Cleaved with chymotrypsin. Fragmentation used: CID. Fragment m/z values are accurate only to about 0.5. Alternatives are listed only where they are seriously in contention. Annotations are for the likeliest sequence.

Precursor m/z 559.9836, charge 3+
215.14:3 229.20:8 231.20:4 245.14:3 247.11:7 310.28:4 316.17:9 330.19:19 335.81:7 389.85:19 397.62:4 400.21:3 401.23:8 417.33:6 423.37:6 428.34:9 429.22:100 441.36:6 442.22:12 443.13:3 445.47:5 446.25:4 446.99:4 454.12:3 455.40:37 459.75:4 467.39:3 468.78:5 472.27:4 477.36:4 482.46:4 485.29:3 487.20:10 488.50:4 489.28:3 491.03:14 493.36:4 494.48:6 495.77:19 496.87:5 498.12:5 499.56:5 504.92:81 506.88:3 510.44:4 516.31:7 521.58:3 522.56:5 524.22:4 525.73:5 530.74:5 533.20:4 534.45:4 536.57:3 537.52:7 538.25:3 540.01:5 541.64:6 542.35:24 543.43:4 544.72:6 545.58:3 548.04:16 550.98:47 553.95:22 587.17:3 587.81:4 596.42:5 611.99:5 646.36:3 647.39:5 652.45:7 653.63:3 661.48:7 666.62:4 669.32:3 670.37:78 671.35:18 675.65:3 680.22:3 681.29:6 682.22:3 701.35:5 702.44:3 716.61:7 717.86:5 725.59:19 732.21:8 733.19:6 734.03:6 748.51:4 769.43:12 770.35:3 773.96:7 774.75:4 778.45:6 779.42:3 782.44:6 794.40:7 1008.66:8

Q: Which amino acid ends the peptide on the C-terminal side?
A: Leucine or isoleucine, symbol L/I.

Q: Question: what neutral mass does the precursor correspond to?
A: First m/z − 1.00728, then × 3: 1676.929 Da.

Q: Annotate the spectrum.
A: y2 229.20, y4 472.27, y6 670.37, y7 769.43, y10++ 548.04, b2 215.14, b8 778.45, b8++ 389.85, b9++ 455.40, b10 1008.66, b10++ 504.92, b14++ 725.59, b10-H2O++ 495.77, a4 428.34, y8-NH3++ or y8-H2O++ 442.22, y6 13C 671.35, y7 13C 770.35, b8 13C 779.42

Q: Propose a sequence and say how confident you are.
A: LTIKGAGHMVPTDKPL (near certain, 99%)

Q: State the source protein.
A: Lysosomal protective protein (CTSA, P10619), residues 450 to 465.

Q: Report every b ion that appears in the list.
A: b2, b8, b9, b10 and b14.